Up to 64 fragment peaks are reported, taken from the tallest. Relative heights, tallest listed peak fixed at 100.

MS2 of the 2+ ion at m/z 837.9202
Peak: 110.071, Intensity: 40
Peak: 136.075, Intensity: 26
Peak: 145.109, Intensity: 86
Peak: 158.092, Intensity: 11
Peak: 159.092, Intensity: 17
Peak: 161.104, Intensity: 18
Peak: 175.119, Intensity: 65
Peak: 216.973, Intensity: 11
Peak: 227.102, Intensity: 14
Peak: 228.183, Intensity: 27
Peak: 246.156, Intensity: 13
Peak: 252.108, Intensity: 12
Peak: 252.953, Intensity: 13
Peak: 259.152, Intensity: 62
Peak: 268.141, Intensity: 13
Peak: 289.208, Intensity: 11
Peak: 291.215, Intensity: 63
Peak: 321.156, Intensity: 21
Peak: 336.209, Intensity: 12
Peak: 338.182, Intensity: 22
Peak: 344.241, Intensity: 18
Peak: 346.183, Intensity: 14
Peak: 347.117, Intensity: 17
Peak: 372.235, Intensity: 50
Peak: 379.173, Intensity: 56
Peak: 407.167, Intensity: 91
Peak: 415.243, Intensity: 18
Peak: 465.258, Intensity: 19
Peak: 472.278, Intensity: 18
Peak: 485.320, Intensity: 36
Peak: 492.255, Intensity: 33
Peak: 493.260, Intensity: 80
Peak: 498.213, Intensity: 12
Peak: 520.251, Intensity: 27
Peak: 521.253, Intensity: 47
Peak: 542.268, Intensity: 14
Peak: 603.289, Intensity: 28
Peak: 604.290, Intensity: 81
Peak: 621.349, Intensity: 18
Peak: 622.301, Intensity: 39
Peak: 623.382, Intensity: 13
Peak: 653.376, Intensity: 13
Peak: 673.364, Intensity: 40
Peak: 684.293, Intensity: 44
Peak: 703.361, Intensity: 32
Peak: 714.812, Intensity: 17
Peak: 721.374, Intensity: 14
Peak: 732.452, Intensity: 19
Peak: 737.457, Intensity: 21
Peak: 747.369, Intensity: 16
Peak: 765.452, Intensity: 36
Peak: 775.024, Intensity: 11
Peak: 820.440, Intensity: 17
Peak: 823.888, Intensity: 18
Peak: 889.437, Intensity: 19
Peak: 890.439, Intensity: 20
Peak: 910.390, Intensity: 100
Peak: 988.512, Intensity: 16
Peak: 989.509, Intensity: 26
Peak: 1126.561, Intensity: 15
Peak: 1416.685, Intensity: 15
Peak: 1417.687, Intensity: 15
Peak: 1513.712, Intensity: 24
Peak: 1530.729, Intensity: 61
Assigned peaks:
ion	m/z
y1	175.119
y2	338.182
y3	498.213
y4	684.293
y5(2+)	407.167
y6	910.390
y9	1416.685
b1	259.152
b2	346.183
b4	765.452
y1-NH3	158.092
y2-NH3	321.156
a3	465.258
a4	737.457
Y immonium	136.075
W immonium	159.092
whole tag	145.109
y9 iso1	1417.687
Match: (itraq4)-NSFK(itraq4)PEWC(cam)YR, 0.99
PTMs: an iTRAQ 4-plex tag on the N-terminus, an iTRAQ 4-plex tag on K4 and carbamidomethylation on C8
Monoisotopic mass: 1673.8228 Da
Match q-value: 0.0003
Protein match: Stabilizer of axonemal microtubules 1 (Saxo1, B1AXP3)
Position in protein: 52-61
Observed mass: 1673.826 Da
Order not shown by the fragments: F3-K4

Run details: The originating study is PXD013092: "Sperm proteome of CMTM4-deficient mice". The sample derives from Mus musculus. Conditions of this sample: material: sperm; itraq mix: Cmtm4 knockout and wild type. Cleavage enzyme: trypsin. Instrument: Q Exactive.